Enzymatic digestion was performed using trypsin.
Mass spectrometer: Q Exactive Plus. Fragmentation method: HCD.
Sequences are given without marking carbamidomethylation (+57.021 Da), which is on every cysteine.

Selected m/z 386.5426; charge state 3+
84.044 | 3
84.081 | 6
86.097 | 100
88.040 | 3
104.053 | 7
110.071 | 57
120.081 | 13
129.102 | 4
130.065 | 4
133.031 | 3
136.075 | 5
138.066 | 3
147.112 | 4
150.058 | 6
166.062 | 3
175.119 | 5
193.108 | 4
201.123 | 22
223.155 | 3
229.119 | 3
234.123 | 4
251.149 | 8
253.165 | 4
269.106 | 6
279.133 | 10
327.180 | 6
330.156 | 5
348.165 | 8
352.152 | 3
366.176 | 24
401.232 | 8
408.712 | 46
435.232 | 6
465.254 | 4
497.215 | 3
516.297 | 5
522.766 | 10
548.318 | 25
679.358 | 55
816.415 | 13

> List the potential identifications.
1. IDLHMIRPY - near certain, 99%

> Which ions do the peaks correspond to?
immonium L/I: 86.097
immonium D: 88.040
immonium M: 104.053
immonium H: 110.071
immonium Y: 136.075
a2: 201.123
int LH-CO: 223.155
b2: 229.119
int LH: 251.149
int HM: 269.106
y2: 279.133
int DLH: 366.176
int MIR: 401.232
y6 2+: 408.712
y3: 435.232
y7 2+: 465.254
int DLHM: 497.215
y8 2+: 522.766
y4: 548.318
y5: 679.358
y6: 816.415

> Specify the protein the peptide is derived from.
Caytaxin (Atcay, Q8BHE3), residues 166 to 174.

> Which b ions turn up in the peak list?
b2.

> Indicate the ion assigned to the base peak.
Identity of m/z 86.097: immonium L/I - the immonium ion of leucine or isoleucine.